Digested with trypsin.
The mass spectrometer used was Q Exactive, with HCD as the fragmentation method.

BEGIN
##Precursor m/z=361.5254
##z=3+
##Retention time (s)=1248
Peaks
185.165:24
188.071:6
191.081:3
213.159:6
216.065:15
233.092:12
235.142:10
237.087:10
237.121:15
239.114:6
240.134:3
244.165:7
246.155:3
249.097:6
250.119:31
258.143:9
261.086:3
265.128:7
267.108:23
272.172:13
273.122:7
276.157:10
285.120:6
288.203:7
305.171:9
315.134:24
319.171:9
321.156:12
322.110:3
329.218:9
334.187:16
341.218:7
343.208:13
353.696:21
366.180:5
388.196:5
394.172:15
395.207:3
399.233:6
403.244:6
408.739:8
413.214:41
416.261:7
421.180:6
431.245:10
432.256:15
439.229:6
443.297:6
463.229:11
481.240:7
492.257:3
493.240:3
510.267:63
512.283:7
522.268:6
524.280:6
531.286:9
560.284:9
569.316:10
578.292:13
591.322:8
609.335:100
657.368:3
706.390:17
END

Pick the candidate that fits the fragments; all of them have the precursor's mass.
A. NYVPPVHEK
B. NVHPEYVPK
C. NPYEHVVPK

A = NYVPPVHEK.

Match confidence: 99%
Identified fragments: 250.12 -> a2, 258.14 -> y2-H2O, 261.09 -> b2-NH3, 276.16 -> y2, 305.17 -> y5^2, 334.19 -> int PVH, 353.70 -> y6^2, 395.21 -> y3-H2O, 413.21 -> y3, 463.23 -> int PVHE, 512.28 -> y4, 560.28 -> int PPVHE, 591.32 -> y5-H2O, 609.34 -> y5, 706.39 -> y6